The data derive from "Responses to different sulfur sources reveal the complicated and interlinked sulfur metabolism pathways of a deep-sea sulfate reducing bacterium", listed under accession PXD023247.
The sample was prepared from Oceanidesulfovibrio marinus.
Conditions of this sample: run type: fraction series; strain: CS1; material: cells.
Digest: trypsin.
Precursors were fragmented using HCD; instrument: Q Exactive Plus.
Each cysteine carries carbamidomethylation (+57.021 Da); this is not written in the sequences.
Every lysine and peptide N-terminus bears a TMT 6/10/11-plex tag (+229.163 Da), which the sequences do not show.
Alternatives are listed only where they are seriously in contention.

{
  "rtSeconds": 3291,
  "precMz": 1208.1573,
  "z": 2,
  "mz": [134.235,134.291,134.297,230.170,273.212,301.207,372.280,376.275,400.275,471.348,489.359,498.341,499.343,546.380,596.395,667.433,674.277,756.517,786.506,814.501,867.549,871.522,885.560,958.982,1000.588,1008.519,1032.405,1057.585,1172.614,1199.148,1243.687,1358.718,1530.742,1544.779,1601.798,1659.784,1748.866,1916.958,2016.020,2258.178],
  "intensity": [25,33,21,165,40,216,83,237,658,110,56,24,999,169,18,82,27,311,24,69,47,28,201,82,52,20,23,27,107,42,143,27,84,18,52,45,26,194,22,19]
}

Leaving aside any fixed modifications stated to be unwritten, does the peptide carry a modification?
Nope.

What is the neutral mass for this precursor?
That works out to 2414.300 Da: (m/z − 1.00728) × 2.

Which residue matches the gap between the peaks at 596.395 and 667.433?
That is a gap of 71.038, so it matches alanine (A) (residue mass 71.037).

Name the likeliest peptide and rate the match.
AVVPAFGGEDGWDEPLGLK (confident, 99%)

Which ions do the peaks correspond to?
230.170 → intact tag
273.212 → a(1)
301.207 → b(1)
372.280 → a(2)
376.275 → y(1)
400.275 → b(2)
471.348 → a(3)
489.359 → y(2)
499.343 → b(3)
546.380 → y(3)
596.395 → b(4)
667.433 → b(5)
756.517 → y(5)
786.506 → a(6)
814.501 → b(6)
867.549 → y(6)-H2O
871.522 → b(7)
885.560 → y(6)
958.982 → y(16)++
1000.588 → y(7)
1008.519 → y(17)++
1057.585 → b(9)
1172.614 → b(10)
1199.148 → precursor-H2O++
1243.687 → y(9)
1358.718 → y(10)
1530.742 → b(13)
1544.779 → y(12)
1601.798 → y(13)
1659.784 → b(14)
1748.866 → y(14)
1916.958 → y(16)
2016.020 → y(17)

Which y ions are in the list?
y1, y2, y3, y5, y6, y7, y9, y10, y12, y13, y14, y16 and y17.

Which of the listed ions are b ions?
b1, b2, b3, b4, b5, b6, b7, b9, b10, b13 and b14.